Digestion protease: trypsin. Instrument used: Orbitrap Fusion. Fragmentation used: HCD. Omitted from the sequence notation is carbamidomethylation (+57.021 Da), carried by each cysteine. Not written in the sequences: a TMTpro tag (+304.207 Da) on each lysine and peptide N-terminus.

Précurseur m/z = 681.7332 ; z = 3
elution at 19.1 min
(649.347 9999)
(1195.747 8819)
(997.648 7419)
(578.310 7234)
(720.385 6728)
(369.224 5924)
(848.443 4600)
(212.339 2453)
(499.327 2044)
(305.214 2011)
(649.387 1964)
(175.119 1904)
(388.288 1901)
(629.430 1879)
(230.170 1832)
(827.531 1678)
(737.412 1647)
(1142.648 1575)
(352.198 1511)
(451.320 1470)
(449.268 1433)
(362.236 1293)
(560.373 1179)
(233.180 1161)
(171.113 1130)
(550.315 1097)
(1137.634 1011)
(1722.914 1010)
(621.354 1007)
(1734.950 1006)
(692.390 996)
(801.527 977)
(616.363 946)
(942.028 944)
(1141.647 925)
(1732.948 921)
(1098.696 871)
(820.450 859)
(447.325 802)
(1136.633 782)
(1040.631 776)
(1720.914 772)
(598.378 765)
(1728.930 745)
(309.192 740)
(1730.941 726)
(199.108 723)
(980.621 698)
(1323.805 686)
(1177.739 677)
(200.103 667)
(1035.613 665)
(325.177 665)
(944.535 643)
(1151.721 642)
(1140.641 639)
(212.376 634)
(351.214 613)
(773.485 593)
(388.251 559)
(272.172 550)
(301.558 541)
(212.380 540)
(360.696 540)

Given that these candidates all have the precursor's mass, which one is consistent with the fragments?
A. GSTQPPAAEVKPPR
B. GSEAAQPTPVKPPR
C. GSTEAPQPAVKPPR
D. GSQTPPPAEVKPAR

B

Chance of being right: 0.99
Matched peaks: 649.35 -> b4, 1195.75 -> y8, 997.65 -> y6, 578.31 -> b3, 720.39 -> b5, 369.22 -> y3, 848.44 -> b6, 499.33 -> y6++, 305.21 -> whole tag, 175.12 -> y1, 629.43 -> int. PVK, 827.53 -> int. PTPVK, 352.20 -> y3-NH3, 449.27 -> b2, 362.24 -> b1, 171.11 -> int. PT-CO, 550.32 -> a3, 621.35 -> a4, 692.39 -> a5, 801.53 -> y4, 1098.70 -> y7, 820.45 -> a6, 598.38 -> y8++, 199.11 -> int. PT, 980.62 -> y6-NH3, 1323.81 -> y9, 1177.74 -> y8-H2O, 200.10 -> int. AQ, 351.21 -> y3-H2O, 272.17 -> y2